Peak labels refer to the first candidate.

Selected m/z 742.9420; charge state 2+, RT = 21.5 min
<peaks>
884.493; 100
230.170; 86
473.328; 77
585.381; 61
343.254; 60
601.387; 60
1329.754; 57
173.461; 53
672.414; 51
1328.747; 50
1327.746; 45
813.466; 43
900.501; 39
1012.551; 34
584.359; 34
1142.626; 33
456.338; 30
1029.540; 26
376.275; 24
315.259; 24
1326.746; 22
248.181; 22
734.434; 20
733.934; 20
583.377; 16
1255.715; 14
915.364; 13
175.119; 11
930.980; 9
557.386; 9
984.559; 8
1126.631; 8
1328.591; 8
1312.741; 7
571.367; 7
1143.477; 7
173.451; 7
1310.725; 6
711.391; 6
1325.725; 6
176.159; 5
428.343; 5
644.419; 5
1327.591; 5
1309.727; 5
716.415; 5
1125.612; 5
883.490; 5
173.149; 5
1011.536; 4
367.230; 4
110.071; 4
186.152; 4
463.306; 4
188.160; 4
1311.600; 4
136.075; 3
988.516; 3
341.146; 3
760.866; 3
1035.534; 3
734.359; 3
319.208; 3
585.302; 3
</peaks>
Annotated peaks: 376.275 [y1], 473.328 [y2], 601.387 [y3], 716.415 [y4], 813.466 [y5], 900.501 [y6], 1029.540 [y7], 1142.626 [y8], 343.254 [b1], 456.338 [b2], 585.381 [b3], 672.414 [b4], 884.493 [b6], 1012.551 [b7], 583.377 [y3-H2O], 584.359 [y3-NH3], 1011.536 [y7-H2O], 315.259 [a1], 428.343 [a2], 557.386 [a3], 644.419 [a4], 984.559 [a7], 733.934 [parent-H2O^2], 734.434 [parent-NH3^2], 341.146 [int. PDQ], 230.170 [tag ion]
Sequence: [+229.1629]-LLESPDQPK[+229.1629], confident, 99%
Monoisotopic mass: 1483.8652 Da; Precursor mass error: +2.9 ppm; Backbone bonds with an ion: 8 of 8; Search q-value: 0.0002; Source protein: EF-hand calcium-binding domain-containing protein 5 (EFCAB5, A4FU69); Position in protein: 484-492; Measured neutral mass: 1483.869 Da

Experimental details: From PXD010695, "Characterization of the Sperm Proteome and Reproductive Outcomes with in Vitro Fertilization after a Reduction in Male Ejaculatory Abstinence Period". Sample species: Homo sapiens. Sample conditions: material: sperm from semen; clinical group: normal. Digest: trypsin. The measurements used Orbitrap Fusion as the mass spectrometer and HCD for fragmentation.